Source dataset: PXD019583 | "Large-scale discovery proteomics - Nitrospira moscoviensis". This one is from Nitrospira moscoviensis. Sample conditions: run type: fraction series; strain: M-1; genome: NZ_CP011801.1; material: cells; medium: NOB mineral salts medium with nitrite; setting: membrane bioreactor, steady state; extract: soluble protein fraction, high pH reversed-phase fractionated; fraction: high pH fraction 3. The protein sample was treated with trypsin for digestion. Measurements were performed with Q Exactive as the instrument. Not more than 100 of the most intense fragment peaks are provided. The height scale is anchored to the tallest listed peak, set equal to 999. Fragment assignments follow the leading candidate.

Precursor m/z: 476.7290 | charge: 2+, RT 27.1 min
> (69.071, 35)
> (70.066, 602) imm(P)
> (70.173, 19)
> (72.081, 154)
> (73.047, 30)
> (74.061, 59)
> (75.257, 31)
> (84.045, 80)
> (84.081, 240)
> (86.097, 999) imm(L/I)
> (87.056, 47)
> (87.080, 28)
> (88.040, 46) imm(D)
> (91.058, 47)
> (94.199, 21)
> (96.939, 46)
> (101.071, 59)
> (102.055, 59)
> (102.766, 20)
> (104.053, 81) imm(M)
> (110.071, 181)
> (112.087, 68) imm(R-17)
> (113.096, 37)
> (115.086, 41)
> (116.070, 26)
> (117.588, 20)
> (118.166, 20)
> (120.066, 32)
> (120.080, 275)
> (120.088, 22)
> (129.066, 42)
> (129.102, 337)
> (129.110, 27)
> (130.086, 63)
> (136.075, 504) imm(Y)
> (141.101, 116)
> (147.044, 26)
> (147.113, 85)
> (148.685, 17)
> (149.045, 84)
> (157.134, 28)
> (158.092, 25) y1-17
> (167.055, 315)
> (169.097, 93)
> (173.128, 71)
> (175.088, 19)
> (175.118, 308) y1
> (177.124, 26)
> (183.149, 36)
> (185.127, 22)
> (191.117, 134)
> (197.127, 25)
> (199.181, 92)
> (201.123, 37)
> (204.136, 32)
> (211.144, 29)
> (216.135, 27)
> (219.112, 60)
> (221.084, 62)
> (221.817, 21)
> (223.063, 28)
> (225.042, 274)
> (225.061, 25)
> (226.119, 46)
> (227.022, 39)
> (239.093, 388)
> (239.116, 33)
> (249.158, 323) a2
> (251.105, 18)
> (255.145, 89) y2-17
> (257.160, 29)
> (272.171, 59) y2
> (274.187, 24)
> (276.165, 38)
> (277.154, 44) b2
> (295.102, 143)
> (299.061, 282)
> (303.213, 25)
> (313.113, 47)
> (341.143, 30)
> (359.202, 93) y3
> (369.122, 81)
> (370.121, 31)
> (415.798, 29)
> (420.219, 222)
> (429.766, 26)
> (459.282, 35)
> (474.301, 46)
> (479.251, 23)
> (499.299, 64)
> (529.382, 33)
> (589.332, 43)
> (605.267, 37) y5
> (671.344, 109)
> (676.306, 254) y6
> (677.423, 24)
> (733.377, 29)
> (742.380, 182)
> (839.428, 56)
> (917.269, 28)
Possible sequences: {"YIAMDSPR": "95%"}
Modified residues: none
Elemental formula: C41H65N11O13S
Calculated monoisotopic mass: 951.4484 Da
Share of listed intensity explained: 37%
Bond coverage: 5 of 7
Protein: Plasmid stabilization system (NITMOv2_1312, A0A0K2G9X1)
Taxon: Nitrospira moscoviensis
Neutral mass: 951.443 Da
Order not fixed by the main ion series: Y1-I2, M4-D5
Further peaks fit a co-eluting peptide: IPAGDNLPR/2 at m/z 476.76, with 211.144 b2 | 499.299 y4 | 671.344 y6 | 742.380 y7 | 839.428 y8